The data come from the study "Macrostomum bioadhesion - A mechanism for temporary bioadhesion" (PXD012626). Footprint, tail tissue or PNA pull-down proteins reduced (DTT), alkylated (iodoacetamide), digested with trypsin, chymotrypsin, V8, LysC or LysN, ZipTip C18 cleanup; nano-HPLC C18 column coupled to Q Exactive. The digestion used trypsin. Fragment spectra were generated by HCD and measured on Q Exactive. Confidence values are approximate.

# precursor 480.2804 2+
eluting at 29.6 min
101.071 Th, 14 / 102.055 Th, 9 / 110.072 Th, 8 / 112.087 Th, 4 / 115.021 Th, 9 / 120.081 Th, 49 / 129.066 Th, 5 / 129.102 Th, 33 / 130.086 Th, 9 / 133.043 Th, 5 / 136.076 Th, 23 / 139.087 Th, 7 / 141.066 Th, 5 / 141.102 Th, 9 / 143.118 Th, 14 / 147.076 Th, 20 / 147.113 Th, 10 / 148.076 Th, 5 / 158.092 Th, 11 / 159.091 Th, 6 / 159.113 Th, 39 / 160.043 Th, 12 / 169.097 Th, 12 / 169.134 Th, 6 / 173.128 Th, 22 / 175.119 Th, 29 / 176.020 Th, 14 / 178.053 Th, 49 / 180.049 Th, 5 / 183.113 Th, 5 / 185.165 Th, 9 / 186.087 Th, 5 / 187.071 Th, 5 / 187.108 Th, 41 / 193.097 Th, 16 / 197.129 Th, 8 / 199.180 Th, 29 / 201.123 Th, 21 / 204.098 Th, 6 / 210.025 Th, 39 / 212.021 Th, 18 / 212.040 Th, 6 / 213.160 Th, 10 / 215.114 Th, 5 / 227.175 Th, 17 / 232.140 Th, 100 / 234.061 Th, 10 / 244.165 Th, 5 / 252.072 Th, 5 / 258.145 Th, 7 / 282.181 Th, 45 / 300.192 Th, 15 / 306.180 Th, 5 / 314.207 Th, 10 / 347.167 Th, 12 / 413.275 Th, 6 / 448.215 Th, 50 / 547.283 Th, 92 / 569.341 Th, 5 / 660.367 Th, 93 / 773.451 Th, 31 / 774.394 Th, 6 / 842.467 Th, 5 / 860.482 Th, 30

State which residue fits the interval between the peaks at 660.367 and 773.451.
The residue matching the gap of 113.084 is leucine or isoleucine (L/I), residue mass 113.084.

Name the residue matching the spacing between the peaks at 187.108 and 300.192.
The peaks are 113.084 apart, matching leucine or isoleucine (L/I) with residue mass 113.084.

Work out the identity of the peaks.
ion	m/z
imm. R-NH3	112.087
y1-NH3	158.092
a2	159.113
b2-H2O	169.097
internal-SI-CO	173.128
y1	175.119
internal-SI-H2O	183.113
internal-LV-CO	185.165
b2	187.108
internal-IL-CO	199.180
internal-SI	201.123
internal-LV	213.160
y2-NH3	215.114
internal-IL	227.175
y2	232.140
b3-H2O	282.181
b3	300.192
internal-SIL	314.207
y3	347.167
b4	413.275
y4	448.215
y5	547.283
y6	660.367
y7	773.451
y8-H2O	842.467
y8	860.482

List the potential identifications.
VSILVTDGR - 99%